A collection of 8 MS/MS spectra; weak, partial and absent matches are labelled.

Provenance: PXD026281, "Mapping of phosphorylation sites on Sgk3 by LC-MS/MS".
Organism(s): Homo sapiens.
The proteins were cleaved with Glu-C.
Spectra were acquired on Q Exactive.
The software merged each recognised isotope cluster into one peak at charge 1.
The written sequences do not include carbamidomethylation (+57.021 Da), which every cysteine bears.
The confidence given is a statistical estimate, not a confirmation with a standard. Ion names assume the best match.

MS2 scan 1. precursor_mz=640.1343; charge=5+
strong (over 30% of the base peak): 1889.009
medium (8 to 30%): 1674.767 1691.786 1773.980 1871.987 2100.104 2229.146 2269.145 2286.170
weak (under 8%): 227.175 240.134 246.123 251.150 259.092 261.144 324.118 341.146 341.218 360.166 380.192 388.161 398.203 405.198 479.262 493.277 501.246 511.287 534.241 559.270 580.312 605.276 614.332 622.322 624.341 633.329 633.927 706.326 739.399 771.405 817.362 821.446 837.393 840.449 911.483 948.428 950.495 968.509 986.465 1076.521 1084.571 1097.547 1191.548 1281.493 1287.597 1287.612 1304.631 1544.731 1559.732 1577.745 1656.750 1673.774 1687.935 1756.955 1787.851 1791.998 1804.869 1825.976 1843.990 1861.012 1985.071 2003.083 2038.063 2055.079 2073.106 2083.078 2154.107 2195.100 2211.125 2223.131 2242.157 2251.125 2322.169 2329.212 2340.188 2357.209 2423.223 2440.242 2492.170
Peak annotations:
mz,ion
261.144,y2 +LE
398.203,y3 +H
511.287,y4 +I
739.399,y6 +VE
840.449,y7 +T
911.483,y8 +A
968.509,y9 +G
1097.547,y10 +E
1687.935,b15
1889.009,b17 +SN
2100.104,b19 +PN
2229.146,b20 +E
2286.170,b21 +G
2357.209,b22 +A
380.192,y3-H2O
493.277,y4-H2O
622.322,y5-H2O
950.495,y9-H2O
1756.955,b16-H2O
1871.987,b17-NH3
2083.078,b19-NH3
2211.125,b20-H2O
2269.145,b21-NH3
2340.188,b22-NH3
2440.242,b23-H2O
1861.012,a17
2329.212,a22
227.175,internal II
251.150,internal IH
341.146,internal PNE
341.218,internal GGII
479.262,internal VEIH
Sequence: DGGIIRRTKRKGEGYSNPNEGATVEIHLE
Confidence: good, 90%

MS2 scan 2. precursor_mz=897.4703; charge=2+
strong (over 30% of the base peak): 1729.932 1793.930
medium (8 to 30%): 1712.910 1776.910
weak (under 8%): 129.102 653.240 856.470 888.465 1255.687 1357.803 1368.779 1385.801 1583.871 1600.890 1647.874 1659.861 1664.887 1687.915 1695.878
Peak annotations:
mz,ion
1385.801,b12
1255.687,b11-NH3
1368.779,b12-NH3
1357.803,a12
888.465,p-H2O++
1793.930,p
Sequence: KGLYRRGEAQLLM(+15.99)NE
Confidence: tentative, 60%
Could also be: anything else (tentative, 40%)

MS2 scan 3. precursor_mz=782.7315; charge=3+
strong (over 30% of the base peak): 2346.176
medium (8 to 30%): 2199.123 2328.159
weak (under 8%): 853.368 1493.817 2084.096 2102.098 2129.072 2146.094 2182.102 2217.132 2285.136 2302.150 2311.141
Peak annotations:
mz,ion
853.368,y7
2146.094,y19
1493.817,b14
2084.096,b19
2199.123,b20 +D
2129.072,y19-NH3
2182.102,b20-NH3
2346.176,p
Sequence: (+42.01)-GTPASGRKRTPVKDRFSAEDE
Confidence: tentative, 60%
Could also be: anything else (tentative, 40%)

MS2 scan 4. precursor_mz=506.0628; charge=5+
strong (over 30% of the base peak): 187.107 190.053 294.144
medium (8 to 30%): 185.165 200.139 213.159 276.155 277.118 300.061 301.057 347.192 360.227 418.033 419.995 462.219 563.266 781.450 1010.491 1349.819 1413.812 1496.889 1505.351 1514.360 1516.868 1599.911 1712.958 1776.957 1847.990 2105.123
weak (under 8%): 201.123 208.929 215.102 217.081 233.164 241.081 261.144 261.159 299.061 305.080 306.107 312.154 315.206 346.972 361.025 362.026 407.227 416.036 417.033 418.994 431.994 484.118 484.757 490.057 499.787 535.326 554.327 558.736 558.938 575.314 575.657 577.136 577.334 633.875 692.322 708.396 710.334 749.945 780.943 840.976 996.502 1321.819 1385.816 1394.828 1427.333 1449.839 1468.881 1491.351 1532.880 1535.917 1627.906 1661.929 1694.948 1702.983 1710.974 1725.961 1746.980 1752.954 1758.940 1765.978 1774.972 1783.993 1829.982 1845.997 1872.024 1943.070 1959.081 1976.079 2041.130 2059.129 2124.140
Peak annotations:
mz,ion
276.155,y2 +KE
347.192,y3 +A
462.219,y4 +D
563.266,y5 +T
710.334,y6 +F
1976.079,y16
190.053,b1 +(+42.01)-M(+15.99)
305.080,b2 +D
692.322,y6-H2O
2059.129,y17-CH4SO
2105.123,y17-H2O
241.081,b2-CH4SO
1752.954,b14-CH4SO
Sequence: (+42.01)-M(+15.99)DVFLM(+15.99)IRRHKTTIFTDAKE
Confidence: good, 90%

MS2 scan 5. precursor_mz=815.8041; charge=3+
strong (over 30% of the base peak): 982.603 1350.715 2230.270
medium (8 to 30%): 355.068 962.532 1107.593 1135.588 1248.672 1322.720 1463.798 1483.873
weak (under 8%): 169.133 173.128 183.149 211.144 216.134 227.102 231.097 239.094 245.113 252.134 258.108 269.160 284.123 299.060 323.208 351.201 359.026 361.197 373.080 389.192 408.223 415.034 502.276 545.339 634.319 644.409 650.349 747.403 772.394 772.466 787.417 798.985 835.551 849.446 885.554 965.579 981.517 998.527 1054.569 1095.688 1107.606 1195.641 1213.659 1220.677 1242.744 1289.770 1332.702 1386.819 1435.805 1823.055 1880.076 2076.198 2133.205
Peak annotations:
mz,ion
545.339,y4
644.409,y5 +V
772.466,y6 +Q
885.554,y7 +I
982.603,y8 +P
1095.688,y9 +I
1289.770,y11 +GH
1386.819,y12 +P
1483.873,y13 +P
798.985,y14++ +L
1823.055,y16 +PE
1880.076,y17 +G
2076.198,y19 +PV
2133.205,y20 +G
2230.270,y21 +P
216.134,b2 +SK
849.446,b9
962.532,b10 +L
1213.659,b13 +PPG
1350.715,b14 +H
1463.798,b15 +I
965.579,y8-NH3
1195.641,b13-H2O
1332.702,b14-H2O
1322.720,a14
1435.805,a15
183.149,internal LP-CO
211.144,internal LP
227.102,internal PE
252.134,internal PGP
284.123,internal GPE
351.201,internal PGPV
389.192,internal PPGH
408.223,internal PGPVG
502.276,internal PPGHI
Sequence: SKPGPVGPELPPGHIPIQVIRKE
Confidence: firm, 99%

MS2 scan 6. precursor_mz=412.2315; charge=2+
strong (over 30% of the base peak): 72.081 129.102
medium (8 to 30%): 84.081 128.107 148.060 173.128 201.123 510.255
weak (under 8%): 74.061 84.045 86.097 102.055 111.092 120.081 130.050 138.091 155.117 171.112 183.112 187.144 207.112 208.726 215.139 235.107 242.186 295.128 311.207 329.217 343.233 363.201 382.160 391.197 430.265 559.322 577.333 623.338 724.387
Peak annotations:
mz,ion
148.060,y1 +E
295.128,y2 +F
382.160,y3 +S
510.255,y4 +K
623.338,y5 +L
724.387,y6 +T
201.123,b2 +VT
130.050,y1-H2O
183.112,b2-H2O
173.128,a2
187.144,internal TL-CO
207.112,internal SF-CO
215.139,internal TL
235.107,internal SF
242.186,internal LK
311.207,internal LKS-H2O
329.217,internal LKS
343.233,internal TLK
363.201,internal KSF
430.265,internal TLKS
72.081,imm. V
74.061,imm. T
84.045,imm. E-H2O
84.081,imm. K-NH3
86.097,imm. L/I
102.055,imm. E
120.081,imm. F
Sequence: VTLKSFE
Confidence: firm, 98%

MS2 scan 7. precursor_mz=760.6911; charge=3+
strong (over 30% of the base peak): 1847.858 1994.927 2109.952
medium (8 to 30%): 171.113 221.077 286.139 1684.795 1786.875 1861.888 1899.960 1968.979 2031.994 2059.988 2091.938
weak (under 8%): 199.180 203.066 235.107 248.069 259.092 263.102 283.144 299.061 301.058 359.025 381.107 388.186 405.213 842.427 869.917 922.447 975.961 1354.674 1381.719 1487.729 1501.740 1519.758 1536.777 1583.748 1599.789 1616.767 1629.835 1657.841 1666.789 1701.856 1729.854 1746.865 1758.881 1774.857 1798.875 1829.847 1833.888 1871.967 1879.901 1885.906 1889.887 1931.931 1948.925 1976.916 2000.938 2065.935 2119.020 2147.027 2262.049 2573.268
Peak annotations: nothing assigned
Sequence: not identified

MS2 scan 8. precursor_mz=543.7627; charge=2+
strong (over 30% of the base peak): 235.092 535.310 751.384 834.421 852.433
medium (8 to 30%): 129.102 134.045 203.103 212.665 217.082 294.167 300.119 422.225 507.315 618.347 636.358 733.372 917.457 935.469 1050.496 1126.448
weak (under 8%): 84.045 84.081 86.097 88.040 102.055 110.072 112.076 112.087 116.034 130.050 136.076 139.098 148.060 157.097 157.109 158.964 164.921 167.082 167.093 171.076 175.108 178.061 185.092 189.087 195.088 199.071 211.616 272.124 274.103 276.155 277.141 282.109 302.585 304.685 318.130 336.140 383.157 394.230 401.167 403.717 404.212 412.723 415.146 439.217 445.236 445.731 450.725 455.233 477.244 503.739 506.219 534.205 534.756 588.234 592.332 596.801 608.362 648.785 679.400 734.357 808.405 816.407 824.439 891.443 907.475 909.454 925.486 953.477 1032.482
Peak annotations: nothing assigned
Sequence: no confident match